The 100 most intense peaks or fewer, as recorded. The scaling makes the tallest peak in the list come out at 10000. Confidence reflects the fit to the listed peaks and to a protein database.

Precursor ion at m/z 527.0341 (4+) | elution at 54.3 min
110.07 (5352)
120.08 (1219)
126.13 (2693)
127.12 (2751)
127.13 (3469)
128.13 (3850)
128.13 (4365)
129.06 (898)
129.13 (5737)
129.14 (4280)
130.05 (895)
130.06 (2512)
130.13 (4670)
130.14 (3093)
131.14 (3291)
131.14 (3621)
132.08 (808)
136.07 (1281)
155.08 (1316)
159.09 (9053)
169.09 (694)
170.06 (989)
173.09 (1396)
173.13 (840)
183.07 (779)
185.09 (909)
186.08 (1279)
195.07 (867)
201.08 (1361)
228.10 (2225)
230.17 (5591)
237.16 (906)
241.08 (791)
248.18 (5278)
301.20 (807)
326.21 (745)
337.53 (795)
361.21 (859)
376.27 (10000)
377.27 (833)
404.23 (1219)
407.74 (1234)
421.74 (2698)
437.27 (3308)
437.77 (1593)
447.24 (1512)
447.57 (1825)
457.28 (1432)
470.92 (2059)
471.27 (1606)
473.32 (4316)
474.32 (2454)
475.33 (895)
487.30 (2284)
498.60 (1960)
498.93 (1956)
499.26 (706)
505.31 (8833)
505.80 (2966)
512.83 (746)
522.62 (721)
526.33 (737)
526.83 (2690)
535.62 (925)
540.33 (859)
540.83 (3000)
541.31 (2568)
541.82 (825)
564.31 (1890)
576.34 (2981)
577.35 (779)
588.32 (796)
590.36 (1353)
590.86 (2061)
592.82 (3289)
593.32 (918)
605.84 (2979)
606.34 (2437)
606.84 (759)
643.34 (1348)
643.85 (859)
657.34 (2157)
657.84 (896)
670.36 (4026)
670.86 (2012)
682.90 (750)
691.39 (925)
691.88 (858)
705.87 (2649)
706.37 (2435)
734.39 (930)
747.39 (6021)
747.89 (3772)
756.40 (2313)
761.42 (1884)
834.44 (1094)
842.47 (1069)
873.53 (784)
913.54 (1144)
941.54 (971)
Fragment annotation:
m/z 110.07: immonium H
m/z 126.13: reporter
m/z 127.12: reporter
m/z 127.13: reporter
m/z 128.13: reporter
m/z 128.13: reporter
m/z 129.13: reporter
m/z 129.14: reporter
m/z 130.13: reporter
m/z 130.14: reporter
m/z 131.14: reporter
m/z 131.14: reporter
m/z 136.07: immonium Y
m/z 159.09: immonium W
m/z 230.17: tag ion
m/z 376.27: y1
m/z 377.27: y1 isotope
m/z 421.74: b5++
m/z 471.27: b6++
m/z 487.30: y2-H2O
m/z 505.31: y2
m/z 564.31: b7++
m/z 592.82: b8++
m/z 593.32: b8++ isotope
m/z 657.34: b9++
m/z 657.84: b9++ isotope
m/z 691.39: y3
m/z 842.47: b5
m/z 913.54: a6
m/z 941.54: b6
Top candidate: (+229.16)-RHGVYVWGETWEK(+229.16) (99%)
Modified residues: a TMT 6/10/11-plex tag on the N-terminus and a TMT 6/10/11-plex tag on K13 | Formula: C93[13C]8H147N23[15N]2O24 | Monoisotopic mass: 2104.1260 Da | Precursor mass error: -8.9 ppm | Intensity explained: 47% | Bonds covered: 8 of 12 | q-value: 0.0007 | Protein's organism: Mus musculus | Neutral mass: 2104.107 Da | Stretches of unproven order: R1-Y5

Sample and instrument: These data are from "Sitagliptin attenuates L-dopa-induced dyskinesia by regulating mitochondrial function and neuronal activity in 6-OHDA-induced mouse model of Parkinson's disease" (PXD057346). Sample: Mus musculus. Conditions of this sample: run type: fraction series; material: striatum; mixed conditions: vehicle + L-dopa and sitagliptin + L-dopa; fraction: fraction 09. Enzyme used for proteolysis: trypsin. Fragmentation: HCD; instrument: Orbitrap Exploris 240.